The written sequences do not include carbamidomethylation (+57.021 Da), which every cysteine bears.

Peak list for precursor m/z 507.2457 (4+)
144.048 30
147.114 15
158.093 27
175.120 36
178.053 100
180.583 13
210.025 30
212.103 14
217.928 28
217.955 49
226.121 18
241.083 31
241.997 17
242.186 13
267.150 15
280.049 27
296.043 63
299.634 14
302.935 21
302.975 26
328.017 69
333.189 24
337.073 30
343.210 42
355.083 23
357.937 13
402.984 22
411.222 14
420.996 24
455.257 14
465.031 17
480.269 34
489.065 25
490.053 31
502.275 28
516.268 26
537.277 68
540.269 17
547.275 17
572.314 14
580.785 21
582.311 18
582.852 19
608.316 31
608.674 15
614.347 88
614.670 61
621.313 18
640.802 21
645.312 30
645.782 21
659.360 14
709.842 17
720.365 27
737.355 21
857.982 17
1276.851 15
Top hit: RKAFSSPQEEEEAGFTGR
Match confidence: fairly high, 90%
Chemical formula: C86H132N26O31; Error: -0.7 ppm; Bond coverage: 7 of 17; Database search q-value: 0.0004; Protein's organism: Homo sapiens; Precursor neutral mass: 2024.954 Da; Stretches of unproven order: R1-E9, G14-F15, T16-G17
Fragment ions:
144.048 30 unknown
147.114 15 unknown
158.093 27 y1-NH3+
175.120 36 y1+
178.053 100 unknown
180.583 13 unknown
210.025 30 unknown
212.103 14 unknown
217.928 28 unknown
217.955 49 unknown
226.121 18 unknown
241.083 31 unknown
241.997 17 unknown
242.186 13 unknown
267.150 15 unknown
280.049 27 unknown
296.043 63 unknown
299.634 14 unknown
302.935 21 unknown
302.975 26 unknown
328.017 69 unknown
333.189 24 y3+
337.073 30 unknown
343.210 42 unknown
355.083 23 unknown
357.937 13 unknown
402.984 22 unknown
411.222 14 unknown
420.996 24 unknown
455.257 14 unknown
465.031 17 unknown
480.269 34 unknown
489.065 25 unknown
490.053 31 unknown
502.275 28 unknown
516.268 26 b9++
537.277 68 y5+
540.269 17 unknown
547.275 17 unknown
572.314 14 unknown
580.785 21 b10++
582.311 18 unknown
582.852 19 unknown
608.316 31 y6+
608.674 15 unknown
614.347 88 unknown
614.670 61 unknown
621.313 18 unknown
640.802 21 unknown
645.312 30 b11++
645.782 21 unknown
659.360 14 b6-H2O+
709.842 17 b12++
720.365 27 unknown
737.355 21 y7+
857.982 17 unknown
1276.851 15 unknown

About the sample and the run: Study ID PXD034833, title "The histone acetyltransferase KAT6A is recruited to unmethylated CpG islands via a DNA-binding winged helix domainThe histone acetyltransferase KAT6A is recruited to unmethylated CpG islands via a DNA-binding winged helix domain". The origin of the sample is Homo sapiens. Protease: trypsin. The spectra come from Q Exactive HF, and fragmentation was by HCD.